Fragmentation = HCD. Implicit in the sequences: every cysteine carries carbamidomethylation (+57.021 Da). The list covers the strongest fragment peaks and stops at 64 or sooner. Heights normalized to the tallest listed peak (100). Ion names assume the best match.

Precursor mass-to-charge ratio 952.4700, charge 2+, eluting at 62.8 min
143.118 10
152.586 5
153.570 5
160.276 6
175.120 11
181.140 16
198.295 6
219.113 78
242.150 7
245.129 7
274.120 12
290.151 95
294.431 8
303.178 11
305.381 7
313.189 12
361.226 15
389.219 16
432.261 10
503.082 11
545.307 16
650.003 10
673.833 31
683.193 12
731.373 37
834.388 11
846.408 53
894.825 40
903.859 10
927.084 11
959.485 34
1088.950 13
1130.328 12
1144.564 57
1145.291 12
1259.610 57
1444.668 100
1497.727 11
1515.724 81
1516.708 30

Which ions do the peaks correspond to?
y1 (175.12), y2 (303.18), y4 (545.31), y6 (731.37), y7 (846.41), y8 (959.49), y10 (1144.56), y13 (1444.67), y14 (1515.72), b2 (219.11), b3 (290.15), b4 (389.22), a4 (361.23), internal QI (242.15), internal AAVA (313.19)

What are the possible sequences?
1) FAAVAGQDGQIDADELQR (confident)

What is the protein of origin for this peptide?
Sorcin (SRI, P30626), residues 39 to 56.

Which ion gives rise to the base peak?
m/z 1444.668 corresponds to y13, i.e. the last 13 residues (GQDGQIDADELQR), charge 1+.

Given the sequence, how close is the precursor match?
Using the theoretical m/z of 952.4609, one obtains an error of +9.6 ppm.